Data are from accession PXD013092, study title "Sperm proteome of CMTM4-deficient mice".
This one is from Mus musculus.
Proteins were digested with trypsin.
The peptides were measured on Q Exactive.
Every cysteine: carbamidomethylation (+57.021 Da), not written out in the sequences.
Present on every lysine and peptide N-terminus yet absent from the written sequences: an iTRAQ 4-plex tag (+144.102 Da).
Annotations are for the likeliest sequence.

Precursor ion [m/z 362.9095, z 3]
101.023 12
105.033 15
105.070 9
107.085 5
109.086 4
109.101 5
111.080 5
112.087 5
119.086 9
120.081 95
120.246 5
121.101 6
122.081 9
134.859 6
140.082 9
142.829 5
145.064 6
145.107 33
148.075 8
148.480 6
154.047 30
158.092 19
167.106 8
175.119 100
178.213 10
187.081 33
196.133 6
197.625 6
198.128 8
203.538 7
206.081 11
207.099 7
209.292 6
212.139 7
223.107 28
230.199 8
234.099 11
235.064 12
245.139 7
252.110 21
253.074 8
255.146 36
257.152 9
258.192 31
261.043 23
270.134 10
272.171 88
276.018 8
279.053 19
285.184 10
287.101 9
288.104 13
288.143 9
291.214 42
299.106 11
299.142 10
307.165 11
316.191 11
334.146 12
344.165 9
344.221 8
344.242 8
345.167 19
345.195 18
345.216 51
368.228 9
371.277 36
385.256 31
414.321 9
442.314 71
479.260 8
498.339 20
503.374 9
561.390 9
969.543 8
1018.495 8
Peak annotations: 175.119 y1 +R, 272.171 y2 +P, 385.256 y3 +L, 498.339 y4 +L, 258.192 b1 +L, 371.277 b2 +L, 442.314 b3 +A, 158.092 y1-NH3, 255.146 y2-NH3, 368.228 y3-NH3, 230.199 a1, 414.321 a3, 112.087 imm. R-NH3, 120.081 imm. F
Top candidate: LLAFLLPR
How sure: 0.99
Alternative assignments: none found
Molecular formula: C51[13C]3H91N12[15N]O10; Precursor mass error: -1.5 ppm; Matched intensity: 43%; Cleavages seen: 7 of 7; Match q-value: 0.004; Protein's organism: Mus musculus; Neutral mass: 1085.707 Da